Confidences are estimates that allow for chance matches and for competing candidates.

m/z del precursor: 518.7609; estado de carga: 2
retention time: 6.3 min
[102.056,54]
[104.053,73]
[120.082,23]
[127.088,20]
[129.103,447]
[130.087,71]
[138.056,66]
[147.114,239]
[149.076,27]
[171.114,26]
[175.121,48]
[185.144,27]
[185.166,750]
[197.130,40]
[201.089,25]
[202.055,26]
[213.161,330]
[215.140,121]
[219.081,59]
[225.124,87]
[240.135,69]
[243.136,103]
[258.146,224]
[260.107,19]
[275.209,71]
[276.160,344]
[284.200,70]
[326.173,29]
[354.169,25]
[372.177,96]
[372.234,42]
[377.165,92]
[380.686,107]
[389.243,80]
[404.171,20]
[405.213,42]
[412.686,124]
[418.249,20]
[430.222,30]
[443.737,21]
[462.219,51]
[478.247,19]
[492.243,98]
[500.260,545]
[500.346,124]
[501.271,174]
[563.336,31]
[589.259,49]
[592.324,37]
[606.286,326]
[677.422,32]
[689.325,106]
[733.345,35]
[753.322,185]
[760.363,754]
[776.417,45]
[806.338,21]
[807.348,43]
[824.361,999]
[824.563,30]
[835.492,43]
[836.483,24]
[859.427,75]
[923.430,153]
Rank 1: IVAM(+15.99)NSETR, 99%
Modifications: oxidation on M4
Chemical formula: C41H73N13O16S
Calculated monoisotopic mass: 1035.5019 Da
Mass error: +5.2 ppm
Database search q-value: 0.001
Measured neutral mass: 1035.507 Da
What each peak is: 824.361 -> y7; 760.363 -> y7-CH4SO; 185.166 -> a2; 213.161 -> b2; 606.286 -> y5; 753.322 -> y6; 923.430 -> y8; 412.686 -> y7++; 380.686 -> y7-CH4SO++; 689.325 -> y6-CH4SO; 492.243 -> y4; 377.165 -> y6++; 859.427 -> y8-CH4SO; 104.053 -> imm(M); 284.200 -> b3; 219.081 -> int. AM(+15.99); 102.056 -> imm(E); 462.219 -> y8++; 589.259 -> y5-NH3; 175.121 -> y1; 405.213 -> y3; 430.222 -> y8-CH4SO++; 171.114 -> int. VA; 404.171 -> y7-NH3++

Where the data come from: Experimental condition: material: cells; genotype: wild type; treatment: electron donor: ethanol; dose: 20 mM; medium: sulfate basal medium with cobalt and vitamin B12; time: mid-exponential phase. Protein digestion was performed with trypsin. Mass spectrometer Orbitrap Exploris 480, fragmentation HCD.